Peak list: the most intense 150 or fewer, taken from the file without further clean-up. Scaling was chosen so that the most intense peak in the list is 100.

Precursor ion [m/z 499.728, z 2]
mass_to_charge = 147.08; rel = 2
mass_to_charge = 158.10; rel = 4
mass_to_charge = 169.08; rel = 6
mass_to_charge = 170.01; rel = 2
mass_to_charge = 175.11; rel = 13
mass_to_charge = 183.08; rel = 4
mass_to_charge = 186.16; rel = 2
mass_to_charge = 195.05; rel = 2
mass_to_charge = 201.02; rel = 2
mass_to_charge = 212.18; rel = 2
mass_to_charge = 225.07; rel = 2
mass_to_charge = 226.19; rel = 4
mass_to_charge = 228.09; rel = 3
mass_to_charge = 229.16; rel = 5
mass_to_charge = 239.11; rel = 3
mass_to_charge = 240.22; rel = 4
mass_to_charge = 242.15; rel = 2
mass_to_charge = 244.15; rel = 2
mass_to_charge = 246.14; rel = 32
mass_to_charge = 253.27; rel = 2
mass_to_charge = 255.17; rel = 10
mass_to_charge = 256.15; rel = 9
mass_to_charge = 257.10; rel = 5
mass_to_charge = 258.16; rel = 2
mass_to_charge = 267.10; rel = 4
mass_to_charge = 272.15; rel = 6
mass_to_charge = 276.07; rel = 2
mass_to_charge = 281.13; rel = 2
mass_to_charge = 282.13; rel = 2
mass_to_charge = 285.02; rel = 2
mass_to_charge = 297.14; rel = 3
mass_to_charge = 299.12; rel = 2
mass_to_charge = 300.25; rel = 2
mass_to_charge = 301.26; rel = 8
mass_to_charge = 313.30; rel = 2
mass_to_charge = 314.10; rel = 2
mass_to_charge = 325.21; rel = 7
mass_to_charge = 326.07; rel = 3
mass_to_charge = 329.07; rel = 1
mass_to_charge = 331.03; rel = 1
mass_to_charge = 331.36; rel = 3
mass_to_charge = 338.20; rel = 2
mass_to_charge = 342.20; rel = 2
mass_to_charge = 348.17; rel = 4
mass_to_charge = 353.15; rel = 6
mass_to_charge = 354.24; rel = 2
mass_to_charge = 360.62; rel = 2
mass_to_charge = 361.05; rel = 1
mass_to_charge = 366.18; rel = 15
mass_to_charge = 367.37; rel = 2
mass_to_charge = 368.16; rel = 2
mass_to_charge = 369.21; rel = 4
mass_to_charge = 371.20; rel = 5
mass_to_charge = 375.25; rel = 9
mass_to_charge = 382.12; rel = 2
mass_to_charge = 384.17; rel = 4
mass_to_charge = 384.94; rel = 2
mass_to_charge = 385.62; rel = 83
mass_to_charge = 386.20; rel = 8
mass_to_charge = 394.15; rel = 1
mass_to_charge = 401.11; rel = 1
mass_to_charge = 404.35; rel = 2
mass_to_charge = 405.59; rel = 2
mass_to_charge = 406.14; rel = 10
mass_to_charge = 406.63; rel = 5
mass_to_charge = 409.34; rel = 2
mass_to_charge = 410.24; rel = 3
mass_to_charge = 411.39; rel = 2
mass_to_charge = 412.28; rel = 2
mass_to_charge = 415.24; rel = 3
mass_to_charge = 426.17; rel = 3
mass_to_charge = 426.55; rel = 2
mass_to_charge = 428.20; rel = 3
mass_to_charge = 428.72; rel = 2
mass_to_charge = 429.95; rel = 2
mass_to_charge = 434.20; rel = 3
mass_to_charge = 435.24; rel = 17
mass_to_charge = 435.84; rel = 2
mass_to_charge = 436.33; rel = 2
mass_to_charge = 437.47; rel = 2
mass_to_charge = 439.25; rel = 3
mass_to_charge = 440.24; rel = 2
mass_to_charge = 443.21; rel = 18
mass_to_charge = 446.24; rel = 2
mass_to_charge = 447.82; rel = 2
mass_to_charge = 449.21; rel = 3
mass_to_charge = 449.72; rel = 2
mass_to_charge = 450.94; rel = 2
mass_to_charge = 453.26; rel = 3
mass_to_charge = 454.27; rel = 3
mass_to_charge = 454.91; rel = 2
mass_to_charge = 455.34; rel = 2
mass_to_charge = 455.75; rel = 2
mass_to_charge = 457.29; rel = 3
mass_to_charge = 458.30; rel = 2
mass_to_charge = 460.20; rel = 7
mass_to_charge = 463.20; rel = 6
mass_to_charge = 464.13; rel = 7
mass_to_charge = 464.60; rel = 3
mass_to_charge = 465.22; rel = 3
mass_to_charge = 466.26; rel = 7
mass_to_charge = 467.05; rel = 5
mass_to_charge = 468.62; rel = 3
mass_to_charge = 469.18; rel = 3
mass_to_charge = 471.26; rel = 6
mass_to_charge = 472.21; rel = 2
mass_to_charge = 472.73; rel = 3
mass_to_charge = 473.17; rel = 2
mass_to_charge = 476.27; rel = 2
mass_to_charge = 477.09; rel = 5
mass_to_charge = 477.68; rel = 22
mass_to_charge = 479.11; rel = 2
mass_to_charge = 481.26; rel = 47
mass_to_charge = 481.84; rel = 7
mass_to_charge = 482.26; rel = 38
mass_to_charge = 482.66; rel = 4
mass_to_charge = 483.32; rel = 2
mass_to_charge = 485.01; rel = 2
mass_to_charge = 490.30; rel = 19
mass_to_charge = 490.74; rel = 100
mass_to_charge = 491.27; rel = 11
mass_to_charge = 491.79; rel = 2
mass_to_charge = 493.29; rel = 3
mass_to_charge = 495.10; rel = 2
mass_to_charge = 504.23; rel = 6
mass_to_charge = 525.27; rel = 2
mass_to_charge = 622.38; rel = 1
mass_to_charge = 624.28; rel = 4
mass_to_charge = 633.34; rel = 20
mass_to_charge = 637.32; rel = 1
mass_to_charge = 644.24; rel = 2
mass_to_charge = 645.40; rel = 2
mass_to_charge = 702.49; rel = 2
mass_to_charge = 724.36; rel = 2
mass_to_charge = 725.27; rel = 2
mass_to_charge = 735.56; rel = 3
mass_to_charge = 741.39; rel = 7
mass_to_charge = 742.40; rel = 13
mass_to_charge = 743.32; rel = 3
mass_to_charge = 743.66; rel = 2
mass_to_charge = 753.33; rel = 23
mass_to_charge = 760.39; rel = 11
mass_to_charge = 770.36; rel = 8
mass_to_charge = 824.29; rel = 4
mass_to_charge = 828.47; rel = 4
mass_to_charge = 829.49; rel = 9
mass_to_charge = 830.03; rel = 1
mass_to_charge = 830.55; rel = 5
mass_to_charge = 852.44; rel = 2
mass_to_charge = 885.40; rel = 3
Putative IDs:
#1 IDHEEEAR, firm, 99%
Mods: none
Calculated mass: 997.4465 Da
Intensity explained: 38%
Bonds covered: 7 of 7
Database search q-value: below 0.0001
Species: Prymnesium parvum
Neutral mass: 997.441 Da
Order not shown by the fragments: none
Fragment annotation: y1-NH3 158.10, y1 175.11, y2 246.14, b3-H2O 348.17, b3 366.18, b3 isotope 367.37, y3 375.25, y6++ 385.62, y7++ 443.21, parent-H2O++ 490.74, y4 504.23, b5 624.28, y5 633.34, b6 753.33, y6 770.36, b7 824.29, y7 885.40

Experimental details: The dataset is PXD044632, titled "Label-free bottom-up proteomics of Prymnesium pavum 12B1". The sample is from Prymnesium parvum. Conditions of this sample: strain: 12B1; material: lyophilized cell pellet; extract: tryptic peptides (urea/SDS lysate). Enzyme used for proteolysis: trypsin. The mass spectrometer used was Orbitrap Fusion, with CID as the fragmentation method. Fragment m/z values are accurate only to about 0.5.